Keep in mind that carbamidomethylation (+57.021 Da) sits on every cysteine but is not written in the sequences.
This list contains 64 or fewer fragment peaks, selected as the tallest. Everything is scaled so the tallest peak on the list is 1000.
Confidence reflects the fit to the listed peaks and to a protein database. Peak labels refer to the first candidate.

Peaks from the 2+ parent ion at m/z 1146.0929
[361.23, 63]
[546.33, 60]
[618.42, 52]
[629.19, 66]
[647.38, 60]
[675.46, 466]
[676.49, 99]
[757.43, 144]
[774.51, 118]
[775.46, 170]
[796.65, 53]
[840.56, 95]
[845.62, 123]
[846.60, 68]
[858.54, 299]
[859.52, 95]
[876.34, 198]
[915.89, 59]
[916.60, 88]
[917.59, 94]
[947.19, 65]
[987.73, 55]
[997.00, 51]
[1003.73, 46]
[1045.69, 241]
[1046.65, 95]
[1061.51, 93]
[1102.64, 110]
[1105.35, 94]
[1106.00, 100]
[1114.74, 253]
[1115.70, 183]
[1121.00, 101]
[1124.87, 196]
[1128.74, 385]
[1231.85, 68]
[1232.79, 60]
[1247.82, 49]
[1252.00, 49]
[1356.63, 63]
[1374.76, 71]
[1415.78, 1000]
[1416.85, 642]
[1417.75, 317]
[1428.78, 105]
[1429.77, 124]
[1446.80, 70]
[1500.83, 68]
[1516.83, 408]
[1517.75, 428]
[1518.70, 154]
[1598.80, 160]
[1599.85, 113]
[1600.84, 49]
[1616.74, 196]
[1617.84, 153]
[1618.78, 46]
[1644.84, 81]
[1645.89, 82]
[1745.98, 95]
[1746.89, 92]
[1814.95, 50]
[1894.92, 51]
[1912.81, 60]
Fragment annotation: y3 = 361.23; y6 = 618.42; y7 = 675.46; y8 = 774.51; y9 = 845.62; y10 = 916.60; y11 = 1003.73; b14 = 1446.80; b15 = 1517.75; b16 = 1616.74; y8-NH3 = 757.43; y15-NH3 = 1356.63; b14-H2O = 1428.78; b14-NH3 = 1429.77; b15-NH3 = 1500.83; b16-H2O = 1598.80; b19-NH3 = 1814.95; y12 or b10 = 1102.64; y7 isotope = 676.49; y9 isotope = 846.60; b15 isotope = 1518.70; b16-H2O isotope = 1599.85; b16 isotope = 1617.84
Ranking:
1. [+42.0106]-ADIVM[+15.9949]TQTPSSVSAAVGGTVTIK - 90%
Chemical formula: C97H167N25O36S
Calculated monoisotopic mass: 2290.1726 Da
Precursor mass error: -0.6 ppm
Intensity explained: 32%
Bond coverage: 7 of 22
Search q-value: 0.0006
Measured neutral mass: 2290.171 Da

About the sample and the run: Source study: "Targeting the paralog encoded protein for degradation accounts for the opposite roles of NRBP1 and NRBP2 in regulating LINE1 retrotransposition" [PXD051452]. The sample material stems from Homo sapiens. Recorded for this sample: strain: MCF-7; material: cells; extract: immunoprecipitate, in-gel trypsin digest. The proteins had been digested by trypsin. Low-resolution MS/MS; allow 0.5 m/z on fragment masses.